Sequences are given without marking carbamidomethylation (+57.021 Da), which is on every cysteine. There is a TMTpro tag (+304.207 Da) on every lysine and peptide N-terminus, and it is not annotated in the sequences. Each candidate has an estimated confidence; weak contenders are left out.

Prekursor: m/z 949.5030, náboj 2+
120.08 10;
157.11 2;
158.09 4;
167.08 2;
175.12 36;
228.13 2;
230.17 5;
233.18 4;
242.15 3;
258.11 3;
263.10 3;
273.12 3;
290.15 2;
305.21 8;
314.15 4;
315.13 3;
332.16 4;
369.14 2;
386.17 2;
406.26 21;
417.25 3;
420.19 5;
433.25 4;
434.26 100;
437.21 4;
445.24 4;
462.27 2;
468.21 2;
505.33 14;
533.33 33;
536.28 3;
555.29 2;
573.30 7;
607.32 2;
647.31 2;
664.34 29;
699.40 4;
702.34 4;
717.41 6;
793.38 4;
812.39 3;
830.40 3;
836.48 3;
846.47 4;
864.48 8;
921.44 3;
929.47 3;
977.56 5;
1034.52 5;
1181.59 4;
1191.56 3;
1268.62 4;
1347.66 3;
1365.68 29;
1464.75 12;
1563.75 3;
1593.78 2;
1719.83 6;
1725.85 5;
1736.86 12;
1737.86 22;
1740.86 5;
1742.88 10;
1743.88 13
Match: EVPSFLQEGAVFDR (secure)
Modified residues: only the fixed ones | Formula: C80[13C]7H133N19[15N]2O26 | Mass error: +0.4 ppm | Intensity explained: 78% | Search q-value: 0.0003 | Observed mass: 1896.991 Da | Residues whose order the peaks leave open: none
Fragment matches: 120.08 = imm(F); 157.11 = y1-18; 158.09 = y1-17; 175.12 = y1; 228.13 = int. GAV; 242.15 = int. LQ; 258.11 = int. QE; 263.10 = int. FD; 273.12 = y2-17; 290.15 = y2; 305.21 = whole tag; 314.15 = int. PSF-18; 315.13 = int. QEG; 332.16 = int. PSF; 386.17 = int. QEGA; 406.26 = a1; 420.19 = y3-17; 434.26 = b1; 437.21 = y3; 445.24 = int. PSFL; 505.33 = a2; 533.33 = b2; 536.28 = y4; 573.30 = int. PSFLQ; 607.32 = y5; 647.31 = y6-17; 664.34 = y6; 699.40 = b4-18; 702.34 = int. PSFLQE; 717.41 = b4; 793.38 = y7; 836.48 = a5; 846.47 = b5-18; 864.48 = b5; 921.44 = y8; 977.56 = b6; 1034.52 = y9; 1181.59 = y10; 1268.62 = y11; 1347.66 = y12-18; 1365.68 = y12; 1464.75 = y13

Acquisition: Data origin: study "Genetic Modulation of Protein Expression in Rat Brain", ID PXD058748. Sampled organism(s): Rattus norvegicus. The sample: material: whole brain. The proteins were cleaved with trypsin. Run on Orbitrap Fusion, fragmented with HCD.